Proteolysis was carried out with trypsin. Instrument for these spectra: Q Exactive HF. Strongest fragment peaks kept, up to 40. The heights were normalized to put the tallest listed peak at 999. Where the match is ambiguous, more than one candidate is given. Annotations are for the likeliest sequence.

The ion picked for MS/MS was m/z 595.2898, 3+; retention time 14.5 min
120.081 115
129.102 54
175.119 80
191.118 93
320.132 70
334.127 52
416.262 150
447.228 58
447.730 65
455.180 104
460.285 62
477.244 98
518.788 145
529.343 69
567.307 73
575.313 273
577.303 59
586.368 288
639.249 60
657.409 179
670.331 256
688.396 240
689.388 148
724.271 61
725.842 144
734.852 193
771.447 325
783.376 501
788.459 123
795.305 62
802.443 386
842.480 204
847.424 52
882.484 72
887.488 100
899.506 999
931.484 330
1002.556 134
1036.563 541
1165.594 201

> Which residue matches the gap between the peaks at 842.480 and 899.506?
The match is glycine (G): gap 57.026, residue mass 57.021.

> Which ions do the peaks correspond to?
{"y1 +R": 175.119, "y4 +AVA": 416.262, "y5 +L": 529.343, "y6 +G": 586.368, "y7 +A": 657.409, "y8 +N": 771.447, "y9 +A": 842.480, "y10 +G": 899.506, "y11 +H": 1036.563, "y11^2": 518.788, "y12 +E": 1165.594, "y13^2 +C(pam)": 670.331, "y14^2 +E": 734.852, "y15^2 +P": 783.376, "y10-NH3": 882.484, "y14-H2O^2": 725.842, "a2": 191.118, "internal PEC(pam)EHG": 724.271, "immonium F": 120.081}

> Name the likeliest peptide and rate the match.
FAPEC(pam)EHGANAGLAVAR
Probability: 90%

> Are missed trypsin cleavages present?
None.

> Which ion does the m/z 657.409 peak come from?
That's y7 at m/z 657.409, in other words the last 7 residues (AGLAVAR), charge 1+.